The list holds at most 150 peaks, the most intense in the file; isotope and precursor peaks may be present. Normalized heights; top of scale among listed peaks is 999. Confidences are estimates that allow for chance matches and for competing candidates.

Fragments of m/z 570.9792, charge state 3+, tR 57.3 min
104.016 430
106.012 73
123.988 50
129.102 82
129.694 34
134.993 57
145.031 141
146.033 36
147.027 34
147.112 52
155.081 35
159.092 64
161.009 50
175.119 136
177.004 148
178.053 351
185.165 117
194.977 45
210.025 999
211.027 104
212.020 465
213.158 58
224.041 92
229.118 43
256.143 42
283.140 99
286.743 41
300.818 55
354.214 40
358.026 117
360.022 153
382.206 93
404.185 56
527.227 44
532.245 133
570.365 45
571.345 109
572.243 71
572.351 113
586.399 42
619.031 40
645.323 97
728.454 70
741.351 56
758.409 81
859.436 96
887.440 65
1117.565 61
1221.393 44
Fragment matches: 175.12 y1 +R, 404.19 y3 +ND, 532.25 y4 +Q, 645.32 y5 +I, 758.41 y6 +L, 887.44 y7 +E, 1117.57 y9 +MV, 213.16 b2 +VL, 185.17 a2
Proposed peptide: VLPGQVMVELIQNDR (confidence 90%)
Mods: none
Error: +1.4 ppm
Intensity explained: 14%
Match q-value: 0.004
Measured neutral mass: 1709.916 Da

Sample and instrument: Protease for the digest: trypsin. Data were collected on Q Exactive HF.